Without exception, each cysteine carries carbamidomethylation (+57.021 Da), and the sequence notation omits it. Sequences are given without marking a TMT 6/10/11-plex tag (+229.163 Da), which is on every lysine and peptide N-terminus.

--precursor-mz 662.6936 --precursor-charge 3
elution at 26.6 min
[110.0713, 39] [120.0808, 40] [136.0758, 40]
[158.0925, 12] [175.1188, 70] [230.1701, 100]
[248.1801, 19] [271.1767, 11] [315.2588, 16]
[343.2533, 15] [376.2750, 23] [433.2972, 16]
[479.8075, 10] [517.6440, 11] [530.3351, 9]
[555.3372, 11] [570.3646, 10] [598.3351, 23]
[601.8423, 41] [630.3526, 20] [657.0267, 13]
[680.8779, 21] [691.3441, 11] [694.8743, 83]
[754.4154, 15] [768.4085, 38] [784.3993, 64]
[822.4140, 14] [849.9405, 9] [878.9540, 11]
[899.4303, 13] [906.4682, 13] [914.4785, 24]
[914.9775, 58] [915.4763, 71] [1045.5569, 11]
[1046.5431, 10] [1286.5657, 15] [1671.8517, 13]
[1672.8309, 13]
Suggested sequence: IKSGNEN(deam)GEFYLR (very strong, 99%)
Formula: C83[13C]8H142N20[15N]2O27; Precursor error: -1.7 ppm; Matched intensity: 60%; Cleavages seen: 10 of 12; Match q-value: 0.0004; Protein: EGF-containing fibulin-like extracellular matrix protein 1 (EFEMP1, Q12805); Taxon: Homo sapiens; Observed mass: 1985.059 Da; Order not fixed by the main ion series: S3-N5
Identified fragments:
cleaved tag: 230.1701
b9^2+: 694.8743
y1: 175.1188
y6: 784.3993
b7^2+: 601.8423
Y immonium: 136.0758
F immonium: 120.0808
b10^2+: 768.4085
y4: 598.3351
b8^2+: 630.3526
a1: 315.2588
y11: 1286.5657
b1: 343.2533
y12^2+: 822.4140
y7: 899.4303
y1-17: 158.0925
y2-17: 271.1767
b5^2+: 479.8075
b11^2+: 849.9405

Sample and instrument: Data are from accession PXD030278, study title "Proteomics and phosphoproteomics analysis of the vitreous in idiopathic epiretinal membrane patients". Taxonomy: Homo sapiens. Sample details: material: vitreous humor. The protease here was trypsin. Instrument = Orbitrap Exploris 480; fragmentation = HCD.